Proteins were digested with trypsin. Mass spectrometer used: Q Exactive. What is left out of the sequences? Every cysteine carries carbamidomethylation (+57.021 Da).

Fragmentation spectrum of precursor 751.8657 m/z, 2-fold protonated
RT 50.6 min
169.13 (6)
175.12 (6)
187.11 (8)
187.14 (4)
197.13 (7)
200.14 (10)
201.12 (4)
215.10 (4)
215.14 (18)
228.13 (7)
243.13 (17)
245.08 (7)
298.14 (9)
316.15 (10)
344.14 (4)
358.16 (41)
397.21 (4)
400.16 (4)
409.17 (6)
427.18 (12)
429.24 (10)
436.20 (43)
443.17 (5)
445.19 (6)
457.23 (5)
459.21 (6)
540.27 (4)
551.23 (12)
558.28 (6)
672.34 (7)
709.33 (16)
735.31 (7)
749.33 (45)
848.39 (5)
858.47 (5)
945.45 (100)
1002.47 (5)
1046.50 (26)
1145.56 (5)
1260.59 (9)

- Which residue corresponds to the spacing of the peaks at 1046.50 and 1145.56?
  That is a gap of 99.06, so it matches valine (V) (residue mass 99.07).

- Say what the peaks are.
  175.12 y1 +R, 436.20 y3 +CT, 551.23 y4 +D, 749.33 y6 +PT, 848.39 y7 +V, 945.45 y8 +P, 1046.50 y9 +T, 1145.56 y10 +V, 1260.59 y11 +D, 243.13 b2 +IE, 358.16 b3 +D, 457.23 b4 +V, 558.28 b5 +T, 540.27 b5-H2O, 215.14 a2, 429.24 a4, 169.13 internal-PV-CO, 187.11 internal-DV-CO, 197.13 internal-PV, 201.12 internal-VT, 215.10 internal-DV, 245.08 internal-ED, 298.14 internal-DVT-H2O, 316.15 internal-DVT, 344.14 internal-EDV, 445.19 internal-EDVT

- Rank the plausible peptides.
  IEDVTPVPTDCTR
Probability: 0.99

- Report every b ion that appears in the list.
  b2, b3, b4 and b5.

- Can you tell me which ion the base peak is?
  It is y8 at m/z 945.45: the last 8 residues (PVPTDCTR), charge 1+.